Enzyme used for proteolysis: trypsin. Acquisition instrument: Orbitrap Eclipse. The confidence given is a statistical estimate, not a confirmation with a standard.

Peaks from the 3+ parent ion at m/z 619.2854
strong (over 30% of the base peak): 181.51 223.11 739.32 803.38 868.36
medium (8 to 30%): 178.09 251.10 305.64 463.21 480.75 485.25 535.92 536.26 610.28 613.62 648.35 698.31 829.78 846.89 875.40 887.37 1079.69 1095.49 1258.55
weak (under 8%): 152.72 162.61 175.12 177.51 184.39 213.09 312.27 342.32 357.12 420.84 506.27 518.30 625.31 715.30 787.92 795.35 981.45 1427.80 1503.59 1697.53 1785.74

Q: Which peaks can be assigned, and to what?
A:
y1	175.12
y3	463.21
y4	610.28
y4++	305.64
y5	739.32
y6	868.36
y7	981.45
y8	1095.49
y9	1258.55
y10++	698.31
y12++	803.38
y12+++	535.92
y13++	846.89
b2	251.10
b7	875.40
a2	223.11
internal PLHYN	625.31
y12+++ isotope	536.26

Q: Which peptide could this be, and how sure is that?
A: YSPLHYNIEEFC(+57.02)QR
Confidence: near certain